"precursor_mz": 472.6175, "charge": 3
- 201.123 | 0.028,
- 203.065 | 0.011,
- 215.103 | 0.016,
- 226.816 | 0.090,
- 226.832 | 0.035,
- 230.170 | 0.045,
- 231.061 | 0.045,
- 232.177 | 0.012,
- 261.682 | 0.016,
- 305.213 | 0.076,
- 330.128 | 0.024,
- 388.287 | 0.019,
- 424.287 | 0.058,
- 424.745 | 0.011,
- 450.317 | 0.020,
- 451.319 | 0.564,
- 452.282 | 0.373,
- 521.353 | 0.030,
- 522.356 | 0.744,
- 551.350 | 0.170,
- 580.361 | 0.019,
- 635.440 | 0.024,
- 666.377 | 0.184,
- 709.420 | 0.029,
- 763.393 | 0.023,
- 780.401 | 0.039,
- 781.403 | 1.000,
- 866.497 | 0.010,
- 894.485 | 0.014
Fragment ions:
* 451.319 = y1+
* 522.356 = y2+
* 261.682 = y2++
* 635.440 = y3+
* 452.282 = b1+
* 551.350 = b2+
* 666.377 = b3+
* 781.403 = b4+
* 894.485 = b5+
* 763.393 = b4-H2O+
* 424.287 = a1+
* 866.497 = a5+
* 203.065 = int. DD-CO
* 215.103 = int. VD
* 231.061 = int. DD
* 330.128 = int. VDD
* 305.213 = whole tag
Likeliest peptide: [TMTpro]-FVDDIAK[TMTpro]
Estimated probability: 99%
Modified residues: a TMTpro tag on the N-terminus and a TMTpro tag on K7 | Chemical formula: C53[13C]14H108N10[15N]4O18 | Calculated mass: 1414.8317 Da | Cleavages seen: 6 of 6 | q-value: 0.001 | From protein: Cys/Met metabolism lyase (PLP-dependent) (Bd1386, Q6MN74) | Organism: Bdellovibrio bacteriovorus

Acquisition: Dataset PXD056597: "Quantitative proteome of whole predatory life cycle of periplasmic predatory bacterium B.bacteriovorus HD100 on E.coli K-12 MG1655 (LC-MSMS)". Sample: Bdellovibrio bacteriovorus HD100. Conditions of this sample: strain: HD100 and K-12 MG1655; material: cell pellet; genotype: wild type; medium: Ca/HEPES buffer. Proteolysis: trypsin. What were the spectra measured on? Orbitrap Fusion Lumos.